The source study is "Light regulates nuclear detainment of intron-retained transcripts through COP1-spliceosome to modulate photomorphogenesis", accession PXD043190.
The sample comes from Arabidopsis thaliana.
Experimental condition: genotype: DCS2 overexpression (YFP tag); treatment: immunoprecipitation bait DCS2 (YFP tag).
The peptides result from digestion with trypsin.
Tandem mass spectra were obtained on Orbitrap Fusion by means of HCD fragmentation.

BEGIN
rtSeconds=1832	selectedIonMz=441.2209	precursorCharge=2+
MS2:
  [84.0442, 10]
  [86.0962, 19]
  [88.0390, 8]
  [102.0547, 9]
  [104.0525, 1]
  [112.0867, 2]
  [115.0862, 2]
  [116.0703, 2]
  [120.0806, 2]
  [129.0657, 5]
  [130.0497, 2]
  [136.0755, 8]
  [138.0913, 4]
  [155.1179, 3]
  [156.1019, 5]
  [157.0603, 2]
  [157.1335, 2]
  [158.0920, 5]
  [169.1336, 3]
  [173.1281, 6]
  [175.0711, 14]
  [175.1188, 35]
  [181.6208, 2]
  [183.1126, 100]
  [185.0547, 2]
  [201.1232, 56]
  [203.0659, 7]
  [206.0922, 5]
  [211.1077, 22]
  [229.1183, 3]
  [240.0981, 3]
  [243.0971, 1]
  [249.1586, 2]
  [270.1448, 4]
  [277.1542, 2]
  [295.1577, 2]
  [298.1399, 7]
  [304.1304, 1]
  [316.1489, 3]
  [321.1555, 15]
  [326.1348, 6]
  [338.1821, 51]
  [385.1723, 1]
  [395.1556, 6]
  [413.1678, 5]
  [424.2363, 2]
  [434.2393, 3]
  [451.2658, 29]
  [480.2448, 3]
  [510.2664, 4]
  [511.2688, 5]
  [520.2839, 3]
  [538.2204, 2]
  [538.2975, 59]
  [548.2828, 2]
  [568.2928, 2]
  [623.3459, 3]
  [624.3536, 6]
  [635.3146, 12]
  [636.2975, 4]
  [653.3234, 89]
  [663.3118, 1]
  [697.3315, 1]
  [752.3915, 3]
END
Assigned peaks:
* 175.1188 = y1
* 338.1821 = y2
* 451.2658 = y3
* 538.2975 = y4
* 653.3234 = y5
* 752.3915 = y6
* 229.1183 = b2
* 158.0920 = y1-NH3
* 321.1555 = y2-NH3
* 434.2393 = y3-NH3
* 520.2839 = y4-H2O
* 635.3146 = y5-H2O
* 636.2975 = y5-NH3
* 211.1077 = b2-H2O
* 326.1348 = b3-H2O
* 413.1678 = b4-H2O
* 102.0547 = a1
* 201.1232 = a2
* 316.1489 = a3
* 175.0711 = int(DS-CO)
* 185.0547 = int(DS-H2O)
* 203.0659 = int(DS)
* 249.1586 = int(LY-CO)
* 277.1542 = int(LY)
* 84.0442 = immonium E-H2O
* 86.0962 = immonium L/I
* 88.0390 = immonium D
* 112.0867 = immonium R-NH3
* 136.0755 = immonium Y
Top candidate: EVDSLYR (confidence 0.99)
Modifications: none; Calculated mass: 880.4290 Da; Measured neutral mass: 880.427 Da